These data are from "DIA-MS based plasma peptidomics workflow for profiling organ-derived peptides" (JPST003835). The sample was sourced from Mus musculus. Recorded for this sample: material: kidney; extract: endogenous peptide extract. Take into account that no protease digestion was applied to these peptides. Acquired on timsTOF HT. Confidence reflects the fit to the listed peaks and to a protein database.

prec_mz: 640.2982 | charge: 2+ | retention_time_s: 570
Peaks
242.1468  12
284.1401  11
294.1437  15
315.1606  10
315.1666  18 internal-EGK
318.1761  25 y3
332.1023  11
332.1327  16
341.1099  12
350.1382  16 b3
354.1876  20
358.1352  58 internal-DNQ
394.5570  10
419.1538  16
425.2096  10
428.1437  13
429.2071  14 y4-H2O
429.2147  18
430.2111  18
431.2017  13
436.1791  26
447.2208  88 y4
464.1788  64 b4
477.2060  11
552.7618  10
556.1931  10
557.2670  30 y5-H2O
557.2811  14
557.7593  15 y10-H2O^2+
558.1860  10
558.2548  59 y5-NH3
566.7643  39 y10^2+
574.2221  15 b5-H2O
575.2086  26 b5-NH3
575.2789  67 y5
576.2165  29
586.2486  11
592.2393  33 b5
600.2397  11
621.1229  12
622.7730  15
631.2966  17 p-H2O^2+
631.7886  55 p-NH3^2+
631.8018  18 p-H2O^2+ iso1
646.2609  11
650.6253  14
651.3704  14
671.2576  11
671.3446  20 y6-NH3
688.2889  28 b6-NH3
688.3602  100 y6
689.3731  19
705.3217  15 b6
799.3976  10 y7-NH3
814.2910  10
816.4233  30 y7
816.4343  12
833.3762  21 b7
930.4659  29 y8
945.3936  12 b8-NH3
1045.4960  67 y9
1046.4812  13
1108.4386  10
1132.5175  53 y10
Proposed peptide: FSDNQLQEGKN (confident, 99%)
Chemical formula: C53H82N16O21 | Calculated mass: 1278.5840 Da | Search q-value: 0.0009 | Protein match: Transgelin-2 (Tagln2, Q9WVA4) | Location: 162-172 | Neutral mass: 1278.582 Da | Order not shown by the fragments: G9-N11